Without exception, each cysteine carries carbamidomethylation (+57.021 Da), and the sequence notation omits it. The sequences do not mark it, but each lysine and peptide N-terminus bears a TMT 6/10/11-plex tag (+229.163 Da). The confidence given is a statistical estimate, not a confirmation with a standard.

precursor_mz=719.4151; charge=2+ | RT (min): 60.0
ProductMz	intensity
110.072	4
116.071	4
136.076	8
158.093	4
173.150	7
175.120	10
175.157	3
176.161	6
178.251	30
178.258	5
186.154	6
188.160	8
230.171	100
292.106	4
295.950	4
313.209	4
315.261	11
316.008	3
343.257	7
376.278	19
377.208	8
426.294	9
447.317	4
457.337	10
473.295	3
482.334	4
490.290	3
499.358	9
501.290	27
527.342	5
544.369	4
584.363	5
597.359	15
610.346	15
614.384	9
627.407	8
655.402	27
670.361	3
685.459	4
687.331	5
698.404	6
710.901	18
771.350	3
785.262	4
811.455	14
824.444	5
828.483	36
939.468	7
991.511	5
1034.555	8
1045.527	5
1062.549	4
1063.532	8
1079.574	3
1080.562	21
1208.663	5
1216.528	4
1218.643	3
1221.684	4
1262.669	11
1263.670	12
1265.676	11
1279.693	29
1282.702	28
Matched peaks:
230.171	whole tag
828.483	b5
376.278	y1
710.901	parent-NH3++
597.359	b3-NH3
610.346	y3
811.455	b5-NH3
315.261	a1
499.358	b2
614.384	b3
1034.555	a7
939.468	y6
343.257	b1
1045.527	b7-NH3
991.511	b6
824.444	y5
482.334	b2-NH3
1062.549	b7
447.317	y2
Peptide: IRDVDM(+31.99)AK [0.90]
Molecular formula: C55[13C]8H110N14[15N]2O19S
Precursor error: +6.5 ppm
Share of listed intensity explained: 43%
Backbone bonds with an ion: 6 of 7
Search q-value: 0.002
Protein match: Flagellin (Dhaf_4189, B8FTV4)
Protein positions: 344-351
Species: Desulfitobacterium hafniense
Measured neutral mass: 1436.816 Da
Order not fixed by the main ion series: V4-D5

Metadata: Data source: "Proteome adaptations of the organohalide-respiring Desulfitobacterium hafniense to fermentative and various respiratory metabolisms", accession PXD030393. Organism: Desulfitobacterium hafniense DCB-2. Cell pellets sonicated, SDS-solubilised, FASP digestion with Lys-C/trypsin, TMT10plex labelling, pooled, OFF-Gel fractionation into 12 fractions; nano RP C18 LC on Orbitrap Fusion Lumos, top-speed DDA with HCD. Experimental condition: strain: DCB-2; material: cells; extract: OFF-Gel peptide fraction; fraction: 07. Proteins were digested with trypsin. The instrument in this experiment was Orbitrap Fusion Lumos; ions were fragmented by HCD.